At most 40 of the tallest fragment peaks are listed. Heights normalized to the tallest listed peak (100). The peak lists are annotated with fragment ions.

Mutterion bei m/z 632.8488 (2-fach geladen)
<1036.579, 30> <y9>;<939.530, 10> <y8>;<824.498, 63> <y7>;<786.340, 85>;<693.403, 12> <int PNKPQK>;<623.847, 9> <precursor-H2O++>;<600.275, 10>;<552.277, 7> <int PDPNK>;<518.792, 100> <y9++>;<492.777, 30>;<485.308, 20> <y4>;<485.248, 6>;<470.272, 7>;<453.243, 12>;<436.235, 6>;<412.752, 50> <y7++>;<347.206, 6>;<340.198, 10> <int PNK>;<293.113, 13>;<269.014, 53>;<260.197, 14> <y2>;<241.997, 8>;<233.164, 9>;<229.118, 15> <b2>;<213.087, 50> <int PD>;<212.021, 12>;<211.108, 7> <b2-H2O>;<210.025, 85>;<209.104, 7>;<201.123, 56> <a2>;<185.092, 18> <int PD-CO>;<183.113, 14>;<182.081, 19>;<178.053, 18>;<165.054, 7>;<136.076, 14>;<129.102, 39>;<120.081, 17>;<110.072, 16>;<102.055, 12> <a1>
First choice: EVPDPNKPQKL (0.99)
Theoretical neutral mass: 1263.6823 Da
Explained intensity: 49%
Bond coverage: 5 of 10
From protein: IQ motif and SEC7 domain-containing protein 1 (IQSEC1, Q6DN90)
Residues: 761-771
Neutral mass: 1263.683 Da
Residues whose order the peaks leave open: E1-V2, P5-K7, P8-Q9, K10-L11

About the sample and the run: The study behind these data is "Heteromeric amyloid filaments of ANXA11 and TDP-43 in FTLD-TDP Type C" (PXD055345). The biological material was derived from Homo sapiens. Cleaved with chymotrypsin. Acquisition: HCD on Q Exactive Plus.